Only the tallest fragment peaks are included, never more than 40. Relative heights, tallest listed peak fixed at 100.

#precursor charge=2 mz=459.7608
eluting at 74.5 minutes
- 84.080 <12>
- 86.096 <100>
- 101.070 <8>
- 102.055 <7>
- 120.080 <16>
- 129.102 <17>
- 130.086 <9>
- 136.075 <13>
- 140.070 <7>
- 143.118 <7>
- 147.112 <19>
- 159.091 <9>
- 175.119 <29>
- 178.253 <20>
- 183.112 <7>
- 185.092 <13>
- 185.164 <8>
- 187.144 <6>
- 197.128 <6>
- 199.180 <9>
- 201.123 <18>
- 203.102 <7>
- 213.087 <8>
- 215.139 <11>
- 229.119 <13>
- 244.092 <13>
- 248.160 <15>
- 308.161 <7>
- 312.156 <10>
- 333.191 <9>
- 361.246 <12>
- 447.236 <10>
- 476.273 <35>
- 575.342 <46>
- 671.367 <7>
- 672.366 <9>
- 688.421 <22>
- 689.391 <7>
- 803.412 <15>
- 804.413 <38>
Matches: {"ETIVDLTK": "firm, 99%"}
Modifications: none; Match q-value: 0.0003; Precursor neutral mass: 917.507 Da; Residues the ladder does not order: E1-T2
Fragment ions: y1 (147.112); y2 (248.160); y3 (361.246); y4 (476.273); y5 (575.342); y6 (688.421); b6 (671.367); y1-H2O (129.102); y1-NH3 (130.086); b2-H2O (213.087); a1 (102.055); a2 (203.102); internal TI-CO (187.144); internal TI-H2O (197.128); internal DL-CO (201.123); internal TI (215.139); internal DL (229.119); imm K-NH3 (84.080); imm L/I (86.096)

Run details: Recorded for this sample: organism: Saccharomyces cerevisiae. Digested with trypsin. Fragmentation was done with HCD.